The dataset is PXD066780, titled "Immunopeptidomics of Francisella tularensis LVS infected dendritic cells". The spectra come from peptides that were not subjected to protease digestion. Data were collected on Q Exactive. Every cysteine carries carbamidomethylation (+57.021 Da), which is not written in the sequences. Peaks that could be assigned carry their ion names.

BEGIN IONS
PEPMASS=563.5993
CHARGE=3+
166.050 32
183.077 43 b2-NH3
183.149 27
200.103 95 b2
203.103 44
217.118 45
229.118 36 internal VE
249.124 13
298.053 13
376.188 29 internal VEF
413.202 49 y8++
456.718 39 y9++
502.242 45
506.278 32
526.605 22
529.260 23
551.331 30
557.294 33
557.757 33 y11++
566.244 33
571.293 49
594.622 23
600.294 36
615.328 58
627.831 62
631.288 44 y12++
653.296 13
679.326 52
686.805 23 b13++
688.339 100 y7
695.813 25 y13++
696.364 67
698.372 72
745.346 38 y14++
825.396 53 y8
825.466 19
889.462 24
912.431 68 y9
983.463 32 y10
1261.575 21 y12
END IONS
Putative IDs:
1. AQVEFMASHGNEAARA	firm
Chemical formula: C70H109N23O24S
Theoretical neutral mass: 1687.7737 Da
Precursor mass error: +1.4 ppm
Matched intensity: 46%
Bond coverage: 9 of 15
Source protein: ArfGAP with dual PH domains 1 (Adap1, E9PY16)
Residues: 68-83
Organism: Mus musculus
Measured neutral mass: 1687.776 Da
Stretches of unproven order: A1-Q2, G10-A13, A14-A16